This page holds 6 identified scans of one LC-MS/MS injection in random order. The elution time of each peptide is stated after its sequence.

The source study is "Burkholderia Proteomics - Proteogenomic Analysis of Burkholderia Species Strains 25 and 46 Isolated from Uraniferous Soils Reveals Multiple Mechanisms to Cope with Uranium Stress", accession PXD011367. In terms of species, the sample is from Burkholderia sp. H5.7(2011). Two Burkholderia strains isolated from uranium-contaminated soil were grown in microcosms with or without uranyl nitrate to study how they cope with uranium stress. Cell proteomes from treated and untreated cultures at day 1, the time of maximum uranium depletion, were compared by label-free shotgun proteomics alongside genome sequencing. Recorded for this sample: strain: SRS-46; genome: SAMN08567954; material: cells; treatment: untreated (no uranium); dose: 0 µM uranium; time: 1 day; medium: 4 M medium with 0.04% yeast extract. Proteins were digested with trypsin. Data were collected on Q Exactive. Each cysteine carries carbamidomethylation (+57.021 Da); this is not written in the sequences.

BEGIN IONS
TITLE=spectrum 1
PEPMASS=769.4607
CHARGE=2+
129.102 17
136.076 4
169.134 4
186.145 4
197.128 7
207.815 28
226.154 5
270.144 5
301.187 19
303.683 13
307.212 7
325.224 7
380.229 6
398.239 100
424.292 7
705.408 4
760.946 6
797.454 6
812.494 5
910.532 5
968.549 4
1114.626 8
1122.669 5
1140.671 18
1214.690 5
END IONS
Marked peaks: 301.187 is y3 +PGK, 398.239 is y4 +P, 797.454 is y9, 910.532 is y10 +I, 1114.626 is y12 +GF, 705.408 is y15++ +PVV, 226.154 is b2 +KP, 325.224 is b3 +V, 424.292 is b4 +V, 812.494 is b8, 1140.671 is b12, 129.102 is y1-H2O, 380.229 is y4-H2O, 307.212 is b3-H2O, 1122.669 is b12-H2O, 760.946 is precursor-NH3++, 169.134 is internal PV-CO, 197.128 is internal PV, 270.144 is internal TAP
Putative peptide: KPVVGFIAGVTAPPGK (high)
RT (min): 38.8

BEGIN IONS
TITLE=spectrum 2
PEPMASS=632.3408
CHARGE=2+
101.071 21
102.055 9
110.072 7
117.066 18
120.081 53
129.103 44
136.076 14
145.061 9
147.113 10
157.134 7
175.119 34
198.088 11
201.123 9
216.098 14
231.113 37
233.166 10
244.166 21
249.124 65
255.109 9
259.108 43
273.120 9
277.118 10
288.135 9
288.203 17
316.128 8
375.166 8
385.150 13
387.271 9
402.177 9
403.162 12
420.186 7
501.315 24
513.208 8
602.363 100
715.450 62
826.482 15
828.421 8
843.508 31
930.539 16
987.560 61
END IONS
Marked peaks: 175.119 is y1 +R, 288.203 is y2 +L, 387.271 is y3 +V, 501.315 is y4 +N, 602.363 is y5 +T, 715.450 is y6 +I, 843.508 is y7 +Q, 930.539 is y8 +S, 987.560 is y9 +G, 277.118 is b2 +EF, 826.482 is y7-NH3, 259.108 is b2-H2O, 316.128 is b3-H2O, 403.162 is b4-H2O, 102.055 is a1, 249.124 is a2, 117.066 is internal GS-CO, 145.061 is internal GS, 198.088 is internal SQ-H2O, 216.098 is internal SQ, 255.109 is internal GSQ-H2O, 273.120 is internal GSQ, 420.186 is internal FGSQ, 101.071 is imm Q, 120.081 is imm F
Putative peptide: EFGSQITNVLR (high)
RT (min): 40.6

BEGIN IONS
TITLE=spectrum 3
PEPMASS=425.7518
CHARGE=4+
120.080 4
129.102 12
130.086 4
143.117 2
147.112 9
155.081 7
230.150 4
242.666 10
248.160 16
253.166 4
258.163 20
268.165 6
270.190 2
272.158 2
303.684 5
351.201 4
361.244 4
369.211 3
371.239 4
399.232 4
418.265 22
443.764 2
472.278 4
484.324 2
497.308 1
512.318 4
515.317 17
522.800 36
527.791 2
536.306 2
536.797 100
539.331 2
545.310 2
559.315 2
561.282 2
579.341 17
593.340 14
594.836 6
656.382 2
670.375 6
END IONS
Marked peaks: 147.112 is y1 +K, 248.160 is y2 +T, 361.244 is y3 +L, 418.265 is y4 +G, 515.317 is y5 +P, 258.163 is y5++, 559.315 is y10++, 594.836 is y11++ +A, 270.190 is b2 +IR, 399.232 is b3 +E, 512.318 is b4 +I, 443.764 is b7++ +AFR, 472.278 is b8++ +G, 536.797 is b9++ +E, 593.340 is b10++ +I, 670.375 is b12++ +PG, 129.102 is y1-H2O, 130.086 is y1-NH3, 230.150 is y2-H2O, 497.308 is y5-H2O, 253.166 is b2-NH3, 527.791 is b9-H2O++, 371.239 is a3, 484.324 is a4, 155.081 is internal PG, 268.165 is internal IPG, 272.158 is internal GLT, 369.211 is internal PGLT, 120.080 is imm F
Putative peptide: IREIAFRGEIPGLTK (high)
RT (min): 44.3

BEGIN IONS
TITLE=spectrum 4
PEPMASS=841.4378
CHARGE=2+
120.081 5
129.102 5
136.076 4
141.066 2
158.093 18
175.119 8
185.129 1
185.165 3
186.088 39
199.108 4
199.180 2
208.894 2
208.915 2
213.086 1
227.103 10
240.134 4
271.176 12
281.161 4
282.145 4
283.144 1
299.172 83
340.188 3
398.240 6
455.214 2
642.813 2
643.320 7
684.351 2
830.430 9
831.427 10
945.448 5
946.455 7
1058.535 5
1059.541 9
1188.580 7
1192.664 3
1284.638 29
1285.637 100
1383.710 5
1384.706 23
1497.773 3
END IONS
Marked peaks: 175.119 is y1 +R, 830.430 is y6, 945.448 is y7 +D, 1058.535 is y8 +L, 1284.638 is y10 +PE, 642.813 is y10++, 1383.710 is y11 +V, 186.088 is b2 +NA, 299.172 is b3 +I, 398.240 is b4 +V, 281.161 is b3-H2O, 282.145 is b3-NH3, 158.093 is a2, 271.176 is a3, 185.129 is internal AI, 199.108 is internal PE-CO, 227.103 is internal PE, 340.188 is internal PEL, 455.214 is internal PELD, 120.081 is imm F, 136.076 is imm Y
Putative peptide: NAIVPELDFTYMIR (high)
RT (min): 53.4

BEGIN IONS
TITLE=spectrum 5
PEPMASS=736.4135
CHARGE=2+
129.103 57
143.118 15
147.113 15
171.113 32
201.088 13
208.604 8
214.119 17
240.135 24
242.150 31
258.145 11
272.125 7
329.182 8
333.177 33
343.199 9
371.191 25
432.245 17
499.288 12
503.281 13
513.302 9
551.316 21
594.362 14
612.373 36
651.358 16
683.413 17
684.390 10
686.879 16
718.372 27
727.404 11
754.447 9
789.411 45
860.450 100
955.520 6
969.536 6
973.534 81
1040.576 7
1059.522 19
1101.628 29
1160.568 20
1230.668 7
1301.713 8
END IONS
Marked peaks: 147.113 is y1 +K, 333.177 is y3 +GE, 432.245 is y4 +V, 503.281 is y5 +A, 718.372 is y7 +SQ, 789.411 is y8 +A, 860.450 is y9 +A, 973.534 is y10 +L, 1101.628 is y11 +K, 551.316 is y11++, 1230.668 is y12 +E, 1301.713 is y13 +A, 651.358 is y13++, 686.879 is y14++ +A, 171.113 is b2 +VA, 242.150 is b3 +A, 371.191 is b4 +E, 499.288 is b5 +K, 612.373 is b6 +L, 683.413 is b7 +A, 754.447 is b8 +A, 969.536 is b10 +SQ, 1040.576 is b11 +A, 129.103 is y1-H2O, 258.145 is y2-H2O, 955.520 is y10-H2O, 594.362 is b6-H2O, 143.118 is a2, 343.199 is a4, 727.404 is precursor-H2O++, 201.088 is internal AE, 272.125 is internal AAE, 329.182 is internal AEK
Putative peptide: VAAEKLAASQAVGEK (high)
RT (min): 24.9

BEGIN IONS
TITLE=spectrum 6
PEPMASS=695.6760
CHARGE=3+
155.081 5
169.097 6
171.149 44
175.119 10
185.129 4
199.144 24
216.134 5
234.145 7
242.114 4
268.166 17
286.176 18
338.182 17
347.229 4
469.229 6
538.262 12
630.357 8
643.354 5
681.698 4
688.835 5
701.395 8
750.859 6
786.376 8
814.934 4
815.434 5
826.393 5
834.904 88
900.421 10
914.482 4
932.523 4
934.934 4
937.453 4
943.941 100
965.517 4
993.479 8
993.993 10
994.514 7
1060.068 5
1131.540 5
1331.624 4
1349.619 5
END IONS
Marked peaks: 175.119 is y1 +R, 338.182 is y2 +Y, 538.262 is y4 +AE, 937.453 is y7 +RQD, 469.229 is y7++, 750.859 is y12++, 786.376 is y13++ +A, 834.904 is y14++ +P, 900.421 is y15++ +M, 943.941 is y16++ +S, 993.479 is y17++ +V, 199.144 is b2 +VV, 286.176 is b3 +S, 826.393 is y14-NH3++, 934.934 is y16-H2O++, 268.166 is b3-H2O, 171.149 is a2, 169.097 is internal PA
Putative peptide: VVSMPATTVFDRQDAEYR (high)
RT (min): 37.6